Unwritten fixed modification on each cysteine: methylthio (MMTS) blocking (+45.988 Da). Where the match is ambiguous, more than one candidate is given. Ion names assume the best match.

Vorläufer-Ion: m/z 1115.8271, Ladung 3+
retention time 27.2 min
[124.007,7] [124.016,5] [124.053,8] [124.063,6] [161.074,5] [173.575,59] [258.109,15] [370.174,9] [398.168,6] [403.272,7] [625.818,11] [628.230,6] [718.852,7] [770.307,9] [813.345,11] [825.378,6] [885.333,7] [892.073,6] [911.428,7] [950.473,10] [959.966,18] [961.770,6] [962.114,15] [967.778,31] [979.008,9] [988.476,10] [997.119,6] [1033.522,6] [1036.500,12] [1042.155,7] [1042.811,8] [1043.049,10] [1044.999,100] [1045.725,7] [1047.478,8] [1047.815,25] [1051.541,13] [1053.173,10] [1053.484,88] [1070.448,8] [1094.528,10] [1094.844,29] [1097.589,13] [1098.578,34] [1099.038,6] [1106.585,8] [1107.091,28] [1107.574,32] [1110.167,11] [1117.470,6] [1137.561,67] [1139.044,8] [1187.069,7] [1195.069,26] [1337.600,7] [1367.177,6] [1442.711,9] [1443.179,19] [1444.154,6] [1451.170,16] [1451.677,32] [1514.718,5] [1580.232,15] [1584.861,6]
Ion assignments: 950.473: y10, 1106.585: y11 +R, 625.818: y13(2+) +SG, 718.852: y15(2+) +GE, 911.428: y19(2+), 959.966: y20(2+) +P, 988.476: y21(2+) +G, 1044.999: y22(2+) +P(ox), 1137.561: y24(2+) +GK, 1195.069: y25(2+) +D, 1514.718: y33(2+), 1036.500: y22-NH3(2+), 1110.167: precursor-NH3(3+), 258.109: int. P(ox)GS
Rank 1: GM(ox)P(ox)GSPGGP(ox)GNDGKP(ox)GPP(ox)GSQGESGRP(ox)GPP(ox)GPSGPR [0.25]; alternatively GMP(ox)GSP(ox)GGP(ox)GNDGKP(ox)GPP(ox)GSQGESGRP(ox)GP(ox)PGPSGPR [0.05]; alternatively anything else [0.70]
Localization is not certain.

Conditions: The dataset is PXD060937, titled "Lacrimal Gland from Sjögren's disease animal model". The sample was taken from Mus musculus. Experimental condition: material: lacrimal gland; strain: BALB/c; health: healthy control; time: 38 weeks of age; extract: urea lysate, S-Trap tryptic digest. Protease for the digest: trypsin. For these measurements the instrument was Orbitrap Fusion ETD and fragmentation was done by HCD.